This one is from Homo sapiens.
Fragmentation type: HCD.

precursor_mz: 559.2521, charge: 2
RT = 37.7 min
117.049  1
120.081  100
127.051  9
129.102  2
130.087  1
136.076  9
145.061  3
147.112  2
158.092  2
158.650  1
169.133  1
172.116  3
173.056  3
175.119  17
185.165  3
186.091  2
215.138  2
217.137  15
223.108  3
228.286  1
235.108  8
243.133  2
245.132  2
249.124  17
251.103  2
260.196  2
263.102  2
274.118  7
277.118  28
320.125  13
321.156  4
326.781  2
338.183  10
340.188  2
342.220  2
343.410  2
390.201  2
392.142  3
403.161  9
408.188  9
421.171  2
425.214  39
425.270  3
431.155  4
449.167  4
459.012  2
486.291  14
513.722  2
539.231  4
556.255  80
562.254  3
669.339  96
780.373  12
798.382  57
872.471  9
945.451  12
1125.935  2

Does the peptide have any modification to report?
Yes, report carbamylation on the N-terminus.

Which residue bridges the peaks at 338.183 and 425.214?
Observed difference: 87.031. Matching residue: serine (S). Residue mass: 87.032.

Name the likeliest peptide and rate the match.
(+43.01)-EFELMSYR (confidence 0.99)

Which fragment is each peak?
120.081  imm. F
136.076  imm. Y
145.061  a_1
158.092  y_1-NH3
173.056  b_1
175.119  y_1
215.138  int EL-CO
217.137  int LM-CO
223.108  int SY-CO
243.133  int EL
245.132  int LM
249.124  int FE-CO
251.103  int SY
277.118  int FE
320.125  b_2
321.156  y_2-NH3
338.183  y_2
390.201  int FEL
408.188  y_3-NH3
421.171  a_3
425.214  y_3
431.155  b_3-H2O
449.167  b_3
539.231  y_4-NH3
556.255  y_4
562.254  b_4
669.339  y_5
780.373  y_6-H2O
798.382  y_6
945.451  y_7

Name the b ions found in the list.
b1, b2, b3 and b4.

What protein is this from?
AP-1 complex subunit mu-1 (AP1M1, Q9BXS5), residues 261 to 268.

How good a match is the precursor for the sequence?
The expected m/z is 559.2528, making the error -1.2 ppm.